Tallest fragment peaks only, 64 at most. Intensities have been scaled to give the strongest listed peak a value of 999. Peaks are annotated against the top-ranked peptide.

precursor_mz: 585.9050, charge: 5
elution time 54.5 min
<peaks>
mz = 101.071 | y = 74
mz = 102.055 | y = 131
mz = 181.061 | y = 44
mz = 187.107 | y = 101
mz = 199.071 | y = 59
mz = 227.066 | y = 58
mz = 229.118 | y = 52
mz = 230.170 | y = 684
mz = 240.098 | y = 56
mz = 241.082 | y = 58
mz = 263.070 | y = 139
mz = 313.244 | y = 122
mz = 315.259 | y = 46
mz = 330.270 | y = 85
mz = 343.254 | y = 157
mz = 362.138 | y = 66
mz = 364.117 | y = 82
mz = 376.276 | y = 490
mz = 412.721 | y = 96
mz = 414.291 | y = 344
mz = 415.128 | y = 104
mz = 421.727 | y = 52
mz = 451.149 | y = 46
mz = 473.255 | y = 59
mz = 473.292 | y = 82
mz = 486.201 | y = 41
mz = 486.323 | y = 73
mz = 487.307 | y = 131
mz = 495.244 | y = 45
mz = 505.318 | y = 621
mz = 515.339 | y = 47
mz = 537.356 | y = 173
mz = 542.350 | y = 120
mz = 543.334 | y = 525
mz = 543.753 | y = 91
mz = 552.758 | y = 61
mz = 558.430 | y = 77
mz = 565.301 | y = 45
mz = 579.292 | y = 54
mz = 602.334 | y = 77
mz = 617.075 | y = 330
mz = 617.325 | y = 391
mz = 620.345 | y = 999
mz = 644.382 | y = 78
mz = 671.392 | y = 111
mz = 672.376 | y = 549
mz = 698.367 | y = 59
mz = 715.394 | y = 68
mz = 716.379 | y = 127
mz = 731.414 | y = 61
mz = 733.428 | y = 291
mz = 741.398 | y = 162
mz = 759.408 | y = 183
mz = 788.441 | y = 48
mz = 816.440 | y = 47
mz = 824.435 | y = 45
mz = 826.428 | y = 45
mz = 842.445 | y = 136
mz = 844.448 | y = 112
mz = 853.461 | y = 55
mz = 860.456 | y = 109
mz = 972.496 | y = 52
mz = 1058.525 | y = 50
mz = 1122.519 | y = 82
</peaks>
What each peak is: 376.276 (y1), 505.318 (y2), 620.345 (y3), 733.428 (y4), 731.414 (y8^2+), 788.441 (y9^2+), 343.254 (b1), 414.291 (b2), 543.334 (b3), 672.376 (b4), 759.408 (b5), 860.456 (b6), 1122.519 (b8), 487.307 (y2-18), 602.334 (y3-18), 741.398 (b5-18), 842.445 (b6-18), 1058.525 (b8-64), 315.259 (a1), 515.339 (a3), 644.382 (a4), 229.118 (internal VE), 263.070 (internal M[Oxidation]D), 362.138 (internal M[Oxidation]DV), 364.117 (internal TM[Oxidation]D), 451.149 (internal STM[Oxidation]D), 473.292 (internal DK[TMT6plex]), 486.323 (internal K[TMT6plex]Q), 715.394 (internal NDK[TMT6plex]Q), 716.379 (internal ENDK[TMT6plex]), 101.071 (immonium Q), 102.055 (immonium E), 230.170 (whole tag)
Matches:
1. [TMT6plex]-LAQ[Deamidated]ESTM[Oxidation]DVENDK[TMT6plex]QQLDEK[TMT6plex]: 0.95
PTMs: a TMT 6/10/11-plex tag on the N-terminus, deamidation on Q3, oxidation on M7, a TMT 6/10/11-plex tag on K13 and a TMT 6/10/11-plex tag on K19; Calculated mass: 2924.4893 Da; Matched intensity: 70%; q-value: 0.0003; Precursor neutral mass: 2924.489 Da; Stretches of unproven order: M7-D8, V9-E10, D12-Q15

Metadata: The biological source of the sample is Mus musculus. Experimental condition: strain: C57BL/6J; material: quadriceps muscle; extract: TiO2 phosphopeptide enrichment (acetyl-lysine flow-through); sex: male; mixed groups: young, aged, aged + Corylin, pooled reference. The proteins underwent trypsin digestion. Spectra were acquired on Orbitrap Fusion Lumos.